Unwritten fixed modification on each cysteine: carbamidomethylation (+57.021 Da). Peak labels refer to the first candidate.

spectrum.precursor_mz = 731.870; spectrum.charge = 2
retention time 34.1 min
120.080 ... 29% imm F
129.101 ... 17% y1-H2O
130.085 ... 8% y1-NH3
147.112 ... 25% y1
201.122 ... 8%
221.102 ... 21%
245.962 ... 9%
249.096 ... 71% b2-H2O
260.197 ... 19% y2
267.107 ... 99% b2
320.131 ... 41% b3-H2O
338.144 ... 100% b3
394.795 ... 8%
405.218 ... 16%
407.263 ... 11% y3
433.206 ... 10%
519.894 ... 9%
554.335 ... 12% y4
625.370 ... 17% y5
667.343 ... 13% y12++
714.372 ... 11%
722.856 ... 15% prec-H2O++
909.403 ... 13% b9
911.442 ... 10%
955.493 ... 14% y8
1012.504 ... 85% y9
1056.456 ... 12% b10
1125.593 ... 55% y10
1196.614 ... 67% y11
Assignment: EHAIGSNEAFFLK
Confidence: secure
Monoisotopic mass: 1461.7252 Da
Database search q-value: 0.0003
Precursor neutral mass: 1461.725 Da
Residues whose order the peaks leave open: S6-E8

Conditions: The proteins were cleaved with trypsin. Peptides were fragmented with HCD and the spectra were recorded on Orbitrap Exploris 480.